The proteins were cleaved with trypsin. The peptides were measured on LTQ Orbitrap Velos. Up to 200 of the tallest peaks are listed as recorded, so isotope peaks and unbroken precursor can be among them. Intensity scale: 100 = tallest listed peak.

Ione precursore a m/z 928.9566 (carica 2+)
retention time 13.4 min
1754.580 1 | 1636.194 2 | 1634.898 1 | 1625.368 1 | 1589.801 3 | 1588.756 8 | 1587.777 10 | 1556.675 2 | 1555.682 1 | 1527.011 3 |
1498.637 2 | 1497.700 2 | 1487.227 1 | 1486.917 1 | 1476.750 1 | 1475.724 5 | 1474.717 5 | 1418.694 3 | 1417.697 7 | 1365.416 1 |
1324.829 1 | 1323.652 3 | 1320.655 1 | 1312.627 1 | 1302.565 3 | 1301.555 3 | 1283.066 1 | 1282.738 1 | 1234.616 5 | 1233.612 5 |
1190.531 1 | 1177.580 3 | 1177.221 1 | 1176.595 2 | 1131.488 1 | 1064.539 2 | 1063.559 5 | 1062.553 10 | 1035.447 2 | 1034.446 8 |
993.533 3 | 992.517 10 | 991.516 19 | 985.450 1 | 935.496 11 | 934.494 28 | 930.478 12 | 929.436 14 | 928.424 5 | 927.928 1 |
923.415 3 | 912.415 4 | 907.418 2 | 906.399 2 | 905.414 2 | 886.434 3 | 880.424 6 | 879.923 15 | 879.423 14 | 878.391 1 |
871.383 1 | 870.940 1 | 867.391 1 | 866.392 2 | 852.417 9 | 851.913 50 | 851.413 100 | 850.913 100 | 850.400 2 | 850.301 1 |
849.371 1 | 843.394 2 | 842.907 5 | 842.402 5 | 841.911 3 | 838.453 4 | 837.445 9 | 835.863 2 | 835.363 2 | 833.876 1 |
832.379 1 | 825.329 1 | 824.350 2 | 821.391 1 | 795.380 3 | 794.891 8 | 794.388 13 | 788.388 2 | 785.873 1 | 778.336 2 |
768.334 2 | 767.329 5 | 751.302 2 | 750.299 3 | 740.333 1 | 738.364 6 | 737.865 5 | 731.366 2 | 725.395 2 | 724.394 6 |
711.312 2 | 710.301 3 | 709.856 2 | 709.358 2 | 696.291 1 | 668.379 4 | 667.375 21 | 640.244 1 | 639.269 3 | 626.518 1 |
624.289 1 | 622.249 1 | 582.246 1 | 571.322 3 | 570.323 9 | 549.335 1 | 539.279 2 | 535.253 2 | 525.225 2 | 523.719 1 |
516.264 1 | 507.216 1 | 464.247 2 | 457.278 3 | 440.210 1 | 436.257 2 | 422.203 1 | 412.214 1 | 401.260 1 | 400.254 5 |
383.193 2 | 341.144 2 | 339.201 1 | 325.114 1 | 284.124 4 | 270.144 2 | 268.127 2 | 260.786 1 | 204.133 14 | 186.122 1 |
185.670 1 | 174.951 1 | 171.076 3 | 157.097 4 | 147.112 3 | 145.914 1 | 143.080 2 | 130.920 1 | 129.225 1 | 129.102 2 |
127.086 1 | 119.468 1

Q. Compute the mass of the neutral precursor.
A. In daltons, 1855.899, from (m/z − 1.00728) × 2.

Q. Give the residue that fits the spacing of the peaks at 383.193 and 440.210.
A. The distance between the peaks is 57.017, which fits the residue mass of glycine (G), 57.021.

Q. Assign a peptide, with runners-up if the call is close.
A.
1. VGP[+15.9949]P[+15.9949]GPSGNAGPP[+15.9949]GPP[+15.9949]GPVGK | 0.90

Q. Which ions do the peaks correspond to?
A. a2 at 129.102; int(GP[+15.9949]-28) at 143.080; y1 at 147.112; b2 at 157.097; int(GP[+15.9949]) at 171.076; y2-18 at 186.122; y2 at 204.133; int(P[+15.9949]GP) at 268.127; b3 at 270.144; int(GP[+15.9949]P[+15.9949]) at 284.124; int(GP[+15.9949]P[+15.9949]G) at 341.144; b4 at 383.193; y4 at 400.254; y4 iso1 at 401.260; b5-18 at 422.203; b5 at 440.210; y5 at 457.278; int(PP[+15.9949]GPV) at 464.247; int(P[+15.9949]P[+15.9949]GPSG) at 525.225; y6 at 570.323; y6 iso1 at 571.322; b7 at 624.289; y7 at 667.375; y7 iso1 at 668.379; y16^2+ at 709.358; y16^2+ iso1 at 709.856; y8 at 724.394; y8 iso1 at 725.395; y17^2+ at 737.865; y17^2+ iso1 at 738.364; b9-17 at 778.336; y18-17^2+ at 785.873; y18^2+ at 794.388; y18^2+ iso1 at 794.891; y9 at 837.445; y9 iso1 at 838.453; y19-18^2+ at 841.911; y19-17^2+ at 842.402; y19-17^2+ iso1 at 842.907; b10-17 at 849.371; y19^2+ at 850.913; y19^2+ iso1 at 851.413; y19^2+ iso2 at 851.913; y19^2+ iso3 at 852.417; b10 at 866.392; b10 iso1 at 867.391; y20^2+ at 879.423; y20^2+ iso1 at 879.923; y20^2+ iso2 at 880.424; b11-18 at 905.414; b11-17 at 906.399; b11 at 923.415; y10 at 934.494; y10 iso1 at 935.496; y11 at 991.516; y11 iso1 at 992.517; y12 at 1062.553; y12 iso1 at 1063.559; y13 at 1176.595; b14 at 1190.531; y14 at 1233.612; y14 iso1 at 1234.616; y15 at 1320.655; y16 at 1417.697; y16 iso1 at 1418.694; y17 at 1474.717; y17 iso1 at 1475.724; y18 at 1587.777

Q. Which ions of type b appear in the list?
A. b2, b3, b4, b5, b7, b10, b11 and b14.

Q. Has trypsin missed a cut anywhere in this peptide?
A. None were missed.